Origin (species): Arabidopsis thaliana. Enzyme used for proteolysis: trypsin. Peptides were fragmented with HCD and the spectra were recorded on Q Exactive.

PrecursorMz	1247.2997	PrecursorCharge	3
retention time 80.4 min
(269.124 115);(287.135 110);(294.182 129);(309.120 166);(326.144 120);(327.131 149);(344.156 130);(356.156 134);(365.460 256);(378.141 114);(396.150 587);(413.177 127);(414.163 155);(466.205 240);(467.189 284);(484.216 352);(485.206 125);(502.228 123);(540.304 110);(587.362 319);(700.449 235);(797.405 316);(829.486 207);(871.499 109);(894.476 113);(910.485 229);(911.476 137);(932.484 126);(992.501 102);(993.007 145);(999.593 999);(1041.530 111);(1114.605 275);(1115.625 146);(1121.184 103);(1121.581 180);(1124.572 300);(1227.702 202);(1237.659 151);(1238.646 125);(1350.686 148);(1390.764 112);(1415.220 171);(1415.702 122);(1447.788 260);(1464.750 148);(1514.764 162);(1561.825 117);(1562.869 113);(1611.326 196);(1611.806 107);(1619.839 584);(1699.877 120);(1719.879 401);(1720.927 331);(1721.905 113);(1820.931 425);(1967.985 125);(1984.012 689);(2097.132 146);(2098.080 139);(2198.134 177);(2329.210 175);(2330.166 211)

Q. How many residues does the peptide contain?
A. 34 residues.

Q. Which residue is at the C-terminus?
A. K, that is, lysine.

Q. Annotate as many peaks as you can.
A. {"269.124": "internal QSA-H2O", "287.135": "internal QSA", "294.182": "y5++", "326.144": "b3-H2O", "327.131": "b3-NH3", "344.156": "b3", "413.177": "b4-H2O", "414.163": "b4-NH3", "484.216": "b5-H2O", "485.206": "b5-NH3", "502.228": "b5", "540.304": "internal PLTVE", "587.362": "y5", "700.449": "y6", "829.486": "y7", "894.476": "b9-H2O", "992.501": "y18++", "993.007": "y18++ M+1", "999.593": "y9", "1041.530": "b10", "1114.605": "y10", "1227.702": "y11", "1390.764": "y12", "1447.788": "y13", "1514.764": "y27++", "1561.825": "y14", "1611.326": "y29-NH3++", "1619.839": "y29++", "1719.879": "y16", "1820.931": "y17", "1984.012": "y18", "2097.132": "y19", "2198.134": "y20", "2329.210": "y21"}

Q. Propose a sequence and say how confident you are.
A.
* QSQSAPLTVEEQIMTIYTGTNGYLDGLEIGQVRK 0.99

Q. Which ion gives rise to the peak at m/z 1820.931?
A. The identity of the m/z 1820.931 peak is y17: the last 17 residues (TGTNGYLDGLEIGQVRK), charge 1+.

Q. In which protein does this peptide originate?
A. ATP synthase subunit alpha, chloroplastic (atpA, P56757), residues 423 to 456.

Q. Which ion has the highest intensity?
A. Assignment for m/z 999.593: y9, i.e. the last 9 residues (GLEIGQVRK), charge 1+.